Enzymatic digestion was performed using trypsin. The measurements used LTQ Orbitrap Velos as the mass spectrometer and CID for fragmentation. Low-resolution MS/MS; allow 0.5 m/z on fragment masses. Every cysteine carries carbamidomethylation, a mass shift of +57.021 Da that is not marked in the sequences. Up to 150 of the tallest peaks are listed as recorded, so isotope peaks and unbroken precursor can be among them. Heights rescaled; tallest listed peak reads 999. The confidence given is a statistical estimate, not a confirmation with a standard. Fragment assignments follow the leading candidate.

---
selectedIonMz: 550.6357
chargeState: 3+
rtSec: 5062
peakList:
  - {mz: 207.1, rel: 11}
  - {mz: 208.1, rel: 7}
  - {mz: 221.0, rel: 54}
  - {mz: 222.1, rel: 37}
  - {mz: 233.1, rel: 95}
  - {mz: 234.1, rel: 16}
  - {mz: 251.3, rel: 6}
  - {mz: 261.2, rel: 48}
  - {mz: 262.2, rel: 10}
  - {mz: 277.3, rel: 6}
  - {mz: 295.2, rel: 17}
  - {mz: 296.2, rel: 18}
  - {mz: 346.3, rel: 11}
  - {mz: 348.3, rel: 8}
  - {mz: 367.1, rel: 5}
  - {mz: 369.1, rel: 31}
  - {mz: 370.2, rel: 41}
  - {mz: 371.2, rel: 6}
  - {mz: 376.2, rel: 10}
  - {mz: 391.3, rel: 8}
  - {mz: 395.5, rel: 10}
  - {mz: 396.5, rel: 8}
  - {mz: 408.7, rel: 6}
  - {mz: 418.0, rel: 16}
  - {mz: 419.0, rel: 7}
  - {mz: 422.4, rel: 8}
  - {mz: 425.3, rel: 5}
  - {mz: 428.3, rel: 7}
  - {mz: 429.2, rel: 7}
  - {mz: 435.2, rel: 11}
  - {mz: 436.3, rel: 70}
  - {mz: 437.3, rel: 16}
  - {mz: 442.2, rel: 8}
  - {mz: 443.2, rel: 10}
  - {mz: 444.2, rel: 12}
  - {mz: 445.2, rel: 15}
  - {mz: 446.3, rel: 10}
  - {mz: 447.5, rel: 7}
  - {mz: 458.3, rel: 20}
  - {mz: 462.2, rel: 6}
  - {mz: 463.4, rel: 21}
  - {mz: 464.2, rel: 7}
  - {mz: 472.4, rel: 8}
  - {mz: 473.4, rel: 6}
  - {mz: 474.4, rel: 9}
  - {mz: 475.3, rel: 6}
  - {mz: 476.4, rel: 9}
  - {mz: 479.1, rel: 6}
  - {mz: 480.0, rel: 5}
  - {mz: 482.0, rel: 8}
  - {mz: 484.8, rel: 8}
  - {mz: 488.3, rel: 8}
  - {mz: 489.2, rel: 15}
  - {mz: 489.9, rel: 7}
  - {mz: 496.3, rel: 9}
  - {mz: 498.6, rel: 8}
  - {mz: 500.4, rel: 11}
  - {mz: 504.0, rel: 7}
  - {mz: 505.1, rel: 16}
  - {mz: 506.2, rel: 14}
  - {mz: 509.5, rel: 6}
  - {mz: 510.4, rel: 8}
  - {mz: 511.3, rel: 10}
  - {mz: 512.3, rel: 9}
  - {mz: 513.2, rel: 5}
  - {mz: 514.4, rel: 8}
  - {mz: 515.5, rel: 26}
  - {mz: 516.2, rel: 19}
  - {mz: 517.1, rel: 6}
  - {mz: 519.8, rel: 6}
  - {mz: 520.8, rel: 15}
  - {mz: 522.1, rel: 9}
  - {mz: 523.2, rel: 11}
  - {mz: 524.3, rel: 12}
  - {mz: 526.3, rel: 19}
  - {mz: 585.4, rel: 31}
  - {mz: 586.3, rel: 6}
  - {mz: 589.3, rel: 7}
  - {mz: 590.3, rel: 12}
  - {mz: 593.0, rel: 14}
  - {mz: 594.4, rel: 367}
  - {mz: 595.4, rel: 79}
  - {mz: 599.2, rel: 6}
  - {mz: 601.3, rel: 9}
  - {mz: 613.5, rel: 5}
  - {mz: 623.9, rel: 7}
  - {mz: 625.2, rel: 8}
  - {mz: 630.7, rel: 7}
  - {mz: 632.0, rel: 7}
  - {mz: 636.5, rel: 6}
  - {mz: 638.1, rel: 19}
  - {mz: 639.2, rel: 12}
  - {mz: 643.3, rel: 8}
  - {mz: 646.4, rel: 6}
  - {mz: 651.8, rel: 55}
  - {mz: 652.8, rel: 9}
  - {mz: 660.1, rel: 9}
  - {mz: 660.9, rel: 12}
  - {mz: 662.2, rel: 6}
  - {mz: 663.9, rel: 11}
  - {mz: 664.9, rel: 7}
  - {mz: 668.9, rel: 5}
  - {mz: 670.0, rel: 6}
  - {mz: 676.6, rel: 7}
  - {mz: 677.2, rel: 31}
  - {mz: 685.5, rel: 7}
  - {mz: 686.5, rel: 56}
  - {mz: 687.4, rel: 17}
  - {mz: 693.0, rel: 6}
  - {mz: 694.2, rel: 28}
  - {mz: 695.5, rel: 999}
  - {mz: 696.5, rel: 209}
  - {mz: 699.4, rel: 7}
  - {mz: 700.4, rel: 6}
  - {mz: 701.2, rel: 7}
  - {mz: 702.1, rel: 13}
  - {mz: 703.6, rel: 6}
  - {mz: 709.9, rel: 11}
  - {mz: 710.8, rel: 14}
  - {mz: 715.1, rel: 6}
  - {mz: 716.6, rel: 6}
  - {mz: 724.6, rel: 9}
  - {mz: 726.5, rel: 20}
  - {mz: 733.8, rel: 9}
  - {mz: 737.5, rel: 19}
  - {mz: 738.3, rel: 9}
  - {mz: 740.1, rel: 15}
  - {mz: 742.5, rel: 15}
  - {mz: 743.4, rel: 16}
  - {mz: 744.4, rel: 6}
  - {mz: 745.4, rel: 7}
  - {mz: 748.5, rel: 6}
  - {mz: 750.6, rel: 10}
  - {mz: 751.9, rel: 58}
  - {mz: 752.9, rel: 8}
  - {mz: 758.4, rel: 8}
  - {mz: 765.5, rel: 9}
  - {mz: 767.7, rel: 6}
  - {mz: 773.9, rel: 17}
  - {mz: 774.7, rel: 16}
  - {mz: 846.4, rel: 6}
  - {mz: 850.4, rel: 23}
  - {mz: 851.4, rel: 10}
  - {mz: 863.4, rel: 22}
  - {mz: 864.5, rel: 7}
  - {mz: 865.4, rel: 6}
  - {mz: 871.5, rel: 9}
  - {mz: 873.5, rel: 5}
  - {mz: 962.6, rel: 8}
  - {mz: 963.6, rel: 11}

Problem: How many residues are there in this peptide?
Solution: The peptide is 14 residues long.

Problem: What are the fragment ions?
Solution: 233.1 a2; 261.2 b2; 463.4 b4; 464.2 b4 isotope; 585.4 y10-18^2; 594.4 y10^2; 651.8 y11^2; 686.5 y12-18^2; 695.5 y12^2; 751.9 y13^2; 863.4 y7; 864.5 y7 isotope

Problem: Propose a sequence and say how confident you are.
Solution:
1) FLSDPQVHTVLVER(+10.01) | 99%

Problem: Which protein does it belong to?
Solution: Cytoplasmic dynein 1 heavy chain 1 (DYNC1H1, Q14204), residues 68 to 81.

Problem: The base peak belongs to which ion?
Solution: You are looking at y12^2 at m/z 695.5, which corresponds to the last 12 residues (SDPQVHTVLVER), charge 2+.